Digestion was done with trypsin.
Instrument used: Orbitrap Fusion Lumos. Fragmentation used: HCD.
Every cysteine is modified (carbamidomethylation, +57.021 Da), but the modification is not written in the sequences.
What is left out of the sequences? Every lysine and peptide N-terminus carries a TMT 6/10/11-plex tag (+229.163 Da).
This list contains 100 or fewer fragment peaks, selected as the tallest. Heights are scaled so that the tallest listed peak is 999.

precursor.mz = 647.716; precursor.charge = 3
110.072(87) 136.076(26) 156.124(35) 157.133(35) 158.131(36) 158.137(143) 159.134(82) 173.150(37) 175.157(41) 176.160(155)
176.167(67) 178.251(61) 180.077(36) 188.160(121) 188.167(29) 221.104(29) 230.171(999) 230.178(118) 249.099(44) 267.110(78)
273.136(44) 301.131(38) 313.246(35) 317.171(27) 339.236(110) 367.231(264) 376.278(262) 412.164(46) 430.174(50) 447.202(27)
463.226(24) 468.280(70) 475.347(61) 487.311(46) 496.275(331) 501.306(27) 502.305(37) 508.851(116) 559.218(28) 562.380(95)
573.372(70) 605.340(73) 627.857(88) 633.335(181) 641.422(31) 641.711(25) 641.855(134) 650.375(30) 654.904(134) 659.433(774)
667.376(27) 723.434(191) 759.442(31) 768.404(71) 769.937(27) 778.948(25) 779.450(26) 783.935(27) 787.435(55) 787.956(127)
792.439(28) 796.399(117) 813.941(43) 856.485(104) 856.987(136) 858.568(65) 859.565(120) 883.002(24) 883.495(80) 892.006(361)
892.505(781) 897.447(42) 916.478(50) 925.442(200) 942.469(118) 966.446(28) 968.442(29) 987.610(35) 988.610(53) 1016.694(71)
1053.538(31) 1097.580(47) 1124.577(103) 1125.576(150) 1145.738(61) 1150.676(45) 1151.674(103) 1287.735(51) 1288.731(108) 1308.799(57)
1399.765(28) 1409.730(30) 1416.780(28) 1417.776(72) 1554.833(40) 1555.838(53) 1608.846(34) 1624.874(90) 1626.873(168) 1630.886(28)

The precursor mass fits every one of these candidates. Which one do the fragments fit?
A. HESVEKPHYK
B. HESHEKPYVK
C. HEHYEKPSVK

C; HEHYEKPSVK.

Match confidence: 0.99
Fragment ions: 230.171 (tag ion), 659.433 (y4), 496.275 (b2), 367.231 (b1), 376.278 (y1), 925.442 (b5), 723.434 (y8++), 633.335 (b3), 654.904 (y7++), 641.855 (b6++), 787.956 (y9++), 796.399 (b4), 508.851 (y5++), 339.236 (a1), 562.380 (y3), 110.072 (Imm-H), 605.340 (a3), 1016.694 (y5), 768.404 (a4), 468.280 (a2), 573.372 (y6++), 475.347 (y2), 1145.738 (y6), 1308.799 (y7), 787.435 (HYEK internal), 430.174 (EHY internal), 412.164 (EHY-H2O internal), 897.447 (a5), 641.422 (y4-H2O), 650.375 (YEK internal), 559.218 (EHYE internal), 317.171 (b3++), 779.450 (y9-H2O++ iso1), 136.076 (Imm-Y), 778.948 (y9-H2O++), 641.711 (prec-H2O+++), 463.226 (b5++)